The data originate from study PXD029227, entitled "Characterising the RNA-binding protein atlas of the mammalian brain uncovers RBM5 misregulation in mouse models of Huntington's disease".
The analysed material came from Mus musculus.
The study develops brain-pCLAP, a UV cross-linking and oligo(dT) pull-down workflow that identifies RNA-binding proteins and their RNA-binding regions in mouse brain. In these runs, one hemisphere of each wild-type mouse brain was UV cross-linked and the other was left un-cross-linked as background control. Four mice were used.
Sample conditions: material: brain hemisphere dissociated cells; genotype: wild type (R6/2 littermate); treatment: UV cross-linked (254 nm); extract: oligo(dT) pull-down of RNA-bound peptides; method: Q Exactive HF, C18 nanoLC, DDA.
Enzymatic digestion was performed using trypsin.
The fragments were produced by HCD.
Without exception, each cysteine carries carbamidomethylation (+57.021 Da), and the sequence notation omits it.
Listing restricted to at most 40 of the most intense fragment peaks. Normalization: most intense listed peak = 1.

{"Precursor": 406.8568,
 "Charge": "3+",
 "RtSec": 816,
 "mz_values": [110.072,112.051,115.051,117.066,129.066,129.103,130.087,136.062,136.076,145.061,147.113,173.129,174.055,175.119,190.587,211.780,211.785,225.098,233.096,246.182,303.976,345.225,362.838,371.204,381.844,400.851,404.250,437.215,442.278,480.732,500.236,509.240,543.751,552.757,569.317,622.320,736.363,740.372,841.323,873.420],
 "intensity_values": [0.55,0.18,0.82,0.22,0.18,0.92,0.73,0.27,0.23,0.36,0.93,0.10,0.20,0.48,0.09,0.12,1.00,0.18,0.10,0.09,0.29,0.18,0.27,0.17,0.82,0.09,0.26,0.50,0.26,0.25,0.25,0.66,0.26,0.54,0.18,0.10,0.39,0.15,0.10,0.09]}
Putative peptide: GGSGSHNW[Dioxidation]GTVK
Estimated confidence: 0.90
Chemical formula: C50H75N17O19; Precursor error: +5.0 ppm; Matched intensity: 61%; Cleavages seen: 9 of 11; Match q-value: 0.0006; Neutral mass: 1217.549 Da; Residues the ladder does not order: G9-T10
Fragment assignments:
m/z 110.072: imm(H)
m/z 115.051: b2+
m/z 117.066: GS-CO internal
m/z 129.103: y1-H2O+
m/z 130.087: y1-NH3+
m/z 145.061: GS internal
m/z 147.113: y1+
m/z 225.098: SH internal
m/z 233.096: b6-H2O++
m/z 246.182: y2+
m/z 400.851: precursor-H2O+++
m/z 404.250: y4+
m/z 437.215: y7++
m/z 480.732: y8++
m/z 500.236: y9-H2O++
m/z 509.240: y9++
m/z 543.751: y10-H2O++
m/z 552.757: y10++
m/z 622.320: y5+
m/z 736.363: y6+
m/z 873.420: y7+